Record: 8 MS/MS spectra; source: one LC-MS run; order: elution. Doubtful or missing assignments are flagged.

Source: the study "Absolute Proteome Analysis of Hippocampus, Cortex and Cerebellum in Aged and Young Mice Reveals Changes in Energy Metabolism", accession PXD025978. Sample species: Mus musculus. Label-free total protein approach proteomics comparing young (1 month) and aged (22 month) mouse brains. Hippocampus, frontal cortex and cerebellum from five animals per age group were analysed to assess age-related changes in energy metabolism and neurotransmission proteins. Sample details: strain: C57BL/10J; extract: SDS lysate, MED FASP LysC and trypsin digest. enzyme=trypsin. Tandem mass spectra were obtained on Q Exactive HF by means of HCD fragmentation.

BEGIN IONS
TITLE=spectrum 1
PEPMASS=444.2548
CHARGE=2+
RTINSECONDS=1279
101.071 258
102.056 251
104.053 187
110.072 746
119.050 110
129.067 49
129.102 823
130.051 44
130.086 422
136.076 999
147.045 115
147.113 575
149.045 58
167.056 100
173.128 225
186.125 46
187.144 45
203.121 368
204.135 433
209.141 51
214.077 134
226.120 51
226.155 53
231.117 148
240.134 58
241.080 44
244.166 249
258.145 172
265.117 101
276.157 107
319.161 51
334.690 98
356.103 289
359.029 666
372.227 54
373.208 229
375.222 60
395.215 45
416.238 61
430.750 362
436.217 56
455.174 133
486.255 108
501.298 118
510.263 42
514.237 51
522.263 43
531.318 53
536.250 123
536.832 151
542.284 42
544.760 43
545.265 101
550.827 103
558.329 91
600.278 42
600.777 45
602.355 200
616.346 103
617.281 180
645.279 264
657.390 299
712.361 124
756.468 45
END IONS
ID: none found

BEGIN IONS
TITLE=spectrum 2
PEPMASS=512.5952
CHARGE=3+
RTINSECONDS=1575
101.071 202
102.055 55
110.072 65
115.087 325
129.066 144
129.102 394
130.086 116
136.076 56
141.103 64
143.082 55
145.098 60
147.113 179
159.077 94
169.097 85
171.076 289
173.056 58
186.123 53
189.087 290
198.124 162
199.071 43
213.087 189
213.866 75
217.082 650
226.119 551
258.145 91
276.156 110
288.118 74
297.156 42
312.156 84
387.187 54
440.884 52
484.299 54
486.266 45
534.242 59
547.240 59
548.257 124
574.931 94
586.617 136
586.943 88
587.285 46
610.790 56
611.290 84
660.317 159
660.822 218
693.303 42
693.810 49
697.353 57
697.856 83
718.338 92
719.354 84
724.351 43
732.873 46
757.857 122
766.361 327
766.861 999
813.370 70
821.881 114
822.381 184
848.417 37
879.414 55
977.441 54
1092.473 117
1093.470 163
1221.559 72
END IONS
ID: unassigned
Seems to contain ions of: TDAPQPDVKDEEGKEEEK/4 at m/z 511.74, with 147.113: y1; 217.082: b2; 276.156: y2; 288.118: b3; 534.242: y4; 719.354: y6; 977.441: y8; 1092.473: y9

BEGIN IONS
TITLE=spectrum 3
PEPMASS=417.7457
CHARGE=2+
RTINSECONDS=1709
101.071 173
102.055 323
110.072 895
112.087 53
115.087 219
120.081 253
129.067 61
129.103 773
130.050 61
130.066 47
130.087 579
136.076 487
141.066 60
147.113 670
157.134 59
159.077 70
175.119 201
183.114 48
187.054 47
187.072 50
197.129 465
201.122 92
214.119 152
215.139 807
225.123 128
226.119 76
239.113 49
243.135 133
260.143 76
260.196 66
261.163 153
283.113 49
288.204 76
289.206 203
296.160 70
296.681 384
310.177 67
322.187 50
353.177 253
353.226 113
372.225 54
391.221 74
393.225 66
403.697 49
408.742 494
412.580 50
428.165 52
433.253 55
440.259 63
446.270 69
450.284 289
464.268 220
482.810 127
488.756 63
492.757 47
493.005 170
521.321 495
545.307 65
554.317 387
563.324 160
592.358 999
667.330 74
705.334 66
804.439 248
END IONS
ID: ELAAFRK - 0.85
Chemical formula: C38H63N11O10
Intensity explained: 52%
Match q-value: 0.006
Order not shown by the fragments: F5-R6
Fragment ions: 147.113: y1; 450.284: y3; 521.321: y4; 261.163: y4++; 592.358: y5; 296.681: y5++; 353.226: y6++; 243.135: b2; 129.103: y1-H2O; 130.087: y1-NH3; 433.253: y3-NH3; 225.123: b2-H2O; 296.160: b3-H2O; 102.055: a1; 215.139: a2; 408.742: p-H2O++; 112.087: Imm-R-NH3; 120.081: Imm-F

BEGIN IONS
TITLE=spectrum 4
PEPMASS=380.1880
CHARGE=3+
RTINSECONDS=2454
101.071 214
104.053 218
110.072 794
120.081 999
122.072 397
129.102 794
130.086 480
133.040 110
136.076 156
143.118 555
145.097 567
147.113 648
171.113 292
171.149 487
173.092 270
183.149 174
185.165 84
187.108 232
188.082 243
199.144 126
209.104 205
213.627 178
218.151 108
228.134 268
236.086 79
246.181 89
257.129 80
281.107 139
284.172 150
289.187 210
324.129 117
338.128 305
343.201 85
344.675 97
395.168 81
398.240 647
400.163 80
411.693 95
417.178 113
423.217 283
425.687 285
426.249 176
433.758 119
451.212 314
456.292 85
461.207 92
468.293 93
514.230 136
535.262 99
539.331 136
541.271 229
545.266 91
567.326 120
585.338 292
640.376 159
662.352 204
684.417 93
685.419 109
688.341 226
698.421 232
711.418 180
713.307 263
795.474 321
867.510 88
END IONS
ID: unassigned

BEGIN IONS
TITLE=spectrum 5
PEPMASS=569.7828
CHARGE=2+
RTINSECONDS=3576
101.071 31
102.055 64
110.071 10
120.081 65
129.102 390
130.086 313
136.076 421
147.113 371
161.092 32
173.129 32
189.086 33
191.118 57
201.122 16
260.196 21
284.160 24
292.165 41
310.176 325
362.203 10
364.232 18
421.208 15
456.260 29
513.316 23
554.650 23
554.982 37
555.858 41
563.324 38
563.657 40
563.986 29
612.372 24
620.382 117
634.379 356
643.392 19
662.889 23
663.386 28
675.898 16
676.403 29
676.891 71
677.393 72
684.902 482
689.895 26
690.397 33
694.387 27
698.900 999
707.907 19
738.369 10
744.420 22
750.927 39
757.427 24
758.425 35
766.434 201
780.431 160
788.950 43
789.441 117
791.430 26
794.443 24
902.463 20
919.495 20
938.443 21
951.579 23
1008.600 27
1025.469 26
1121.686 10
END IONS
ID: unidentified

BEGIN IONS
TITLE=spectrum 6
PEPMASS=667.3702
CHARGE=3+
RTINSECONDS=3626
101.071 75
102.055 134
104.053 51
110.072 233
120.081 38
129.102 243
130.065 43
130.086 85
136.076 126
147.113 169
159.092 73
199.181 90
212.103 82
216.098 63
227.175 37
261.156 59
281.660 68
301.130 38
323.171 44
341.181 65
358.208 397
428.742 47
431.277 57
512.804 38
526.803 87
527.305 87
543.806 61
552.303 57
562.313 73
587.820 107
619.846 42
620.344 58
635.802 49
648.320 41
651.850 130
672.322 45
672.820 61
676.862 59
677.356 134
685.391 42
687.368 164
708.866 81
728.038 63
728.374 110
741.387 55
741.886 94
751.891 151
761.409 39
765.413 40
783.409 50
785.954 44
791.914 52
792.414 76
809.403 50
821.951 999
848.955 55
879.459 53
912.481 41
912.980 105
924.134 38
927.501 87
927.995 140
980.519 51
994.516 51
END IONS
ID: LLSTFPRRDVTQLDPNK - 0.90
Chemical formula: C88H146N26O27
Intensity explained: 43%
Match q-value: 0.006
Order not shown by the fragments: S3-D9, V10-D14
Fragment ions: 147.113: y1; 261.156: y2; 358.208: y3; 227.175: b2; 543.806: b9++; 821.951: b14++; 927.501: b16++; 129.102: y1-H2O; 130.086: y1-NH3; 341.181: y3-NH3; 199.181: a2; 527.305: int RRDV; 101.071: Imm-Q; 120.081: Imm-F; 927.995: b16++ isotope

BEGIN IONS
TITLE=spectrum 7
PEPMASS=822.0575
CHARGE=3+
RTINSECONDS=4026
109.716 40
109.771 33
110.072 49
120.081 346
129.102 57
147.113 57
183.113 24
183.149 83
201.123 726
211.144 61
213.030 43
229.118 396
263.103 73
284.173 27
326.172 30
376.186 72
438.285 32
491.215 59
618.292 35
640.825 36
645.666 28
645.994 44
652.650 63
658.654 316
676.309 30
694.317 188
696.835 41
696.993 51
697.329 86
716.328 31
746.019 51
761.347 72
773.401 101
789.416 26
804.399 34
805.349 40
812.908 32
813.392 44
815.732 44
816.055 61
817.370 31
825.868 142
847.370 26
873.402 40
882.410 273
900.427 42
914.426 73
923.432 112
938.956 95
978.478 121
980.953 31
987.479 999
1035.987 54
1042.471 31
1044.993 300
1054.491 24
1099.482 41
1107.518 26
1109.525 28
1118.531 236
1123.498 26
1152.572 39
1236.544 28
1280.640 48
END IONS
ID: no confident match

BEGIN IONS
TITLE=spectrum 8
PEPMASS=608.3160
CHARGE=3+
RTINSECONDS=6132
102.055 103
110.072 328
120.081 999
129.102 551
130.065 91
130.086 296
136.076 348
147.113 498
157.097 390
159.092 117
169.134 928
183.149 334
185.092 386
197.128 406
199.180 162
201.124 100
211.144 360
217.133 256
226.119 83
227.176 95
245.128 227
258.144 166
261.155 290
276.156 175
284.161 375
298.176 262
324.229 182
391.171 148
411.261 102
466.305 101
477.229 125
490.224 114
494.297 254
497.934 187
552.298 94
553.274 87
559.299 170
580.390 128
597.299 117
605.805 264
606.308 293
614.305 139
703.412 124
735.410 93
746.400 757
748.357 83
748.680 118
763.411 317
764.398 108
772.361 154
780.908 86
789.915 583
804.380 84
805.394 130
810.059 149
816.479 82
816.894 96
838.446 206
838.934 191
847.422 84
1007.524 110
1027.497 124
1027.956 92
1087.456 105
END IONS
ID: FPSPEMIRALEYIEK - 0.85
Chemical formula: C84H131N19O24S
Intensity explained: 39%
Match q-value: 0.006
Order not shown by the fragments: P4-E11, Y12-I13
Fragment ions: 147.113: y1; 276.156: y2; 552.298: y4; 746.400: y12++; 497.934: y12+++; 789.915: y13++; 838.446: y14++; 559.299: y14+++; 245.128: b2; 129.102: y1-H2O; 130.086: y1-NH3; 258.144: y2-H2O; 780.908: y13-H2O++; 217.133: a2; 102.055: Imm-E; 120.081: Imm-F; 136.076: Imm-Y